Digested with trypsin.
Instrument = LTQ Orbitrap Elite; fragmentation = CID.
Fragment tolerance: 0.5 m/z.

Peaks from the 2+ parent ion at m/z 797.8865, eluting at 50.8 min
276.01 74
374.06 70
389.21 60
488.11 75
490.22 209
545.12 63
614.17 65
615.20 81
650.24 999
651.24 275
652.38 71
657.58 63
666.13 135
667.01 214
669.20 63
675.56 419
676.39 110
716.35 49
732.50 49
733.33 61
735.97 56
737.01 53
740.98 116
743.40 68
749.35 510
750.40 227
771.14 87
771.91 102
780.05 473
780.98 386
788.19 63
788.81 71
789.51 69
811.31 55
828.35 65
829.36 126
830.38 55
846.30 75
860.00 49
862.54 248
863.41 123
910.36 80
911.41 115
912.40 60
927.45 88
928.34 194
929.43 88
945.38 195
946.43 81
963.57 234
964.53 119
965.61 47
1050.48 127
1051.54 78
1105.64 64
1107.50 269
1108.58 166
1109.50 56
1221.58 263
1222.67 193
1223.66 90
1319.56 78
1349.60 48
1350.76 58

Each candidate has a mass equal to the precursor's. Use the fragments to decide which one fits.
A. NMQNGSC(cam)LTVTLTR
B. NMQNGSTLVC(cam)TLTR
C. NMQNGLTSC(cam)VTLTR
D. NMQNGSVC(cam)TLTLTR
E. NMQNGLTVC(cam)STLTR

B
Looking at matched b and y ions, we get 15 for A, 21 for B, 16 for C, 15 for D and 15 for E.

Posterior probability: 0.99
Peak assignments: 276.01: y2; 389.21: y3; 490.22: y4; 650.24: y5; 749.35: y6; 862.54: y7; 963.57: y8; 1050.48: y9; 1107.50: y10; 1221.58: y11; 1349.60: y12; 675.56: y12²⁺; 740.98: y13²⁺; 374.06: b3; 488.11: b4; 545.12: b5; 733.33: b7; 846.30: b8; 945.38: b9; 1319.56: b12; 614.17: b6-H2O; 615.20: b6-NH3; 716.35: b7-NH3; 828.35: b8-H2O; 829.36: b8-NH3; 927.45: b9-H2O; 928.34: b9-NH3; 788.81: parent-H2O²⁺; 651.24: y5 13C; 750.40: y6 13C; 830.38: b8-NH3 13C; 863.41: y7 13C; 929.43: b9-NH3 13C; 964.53: y8 13C; 1051.54: y9 13C; 1108.58: y10 13C; 1222.67: y11 13C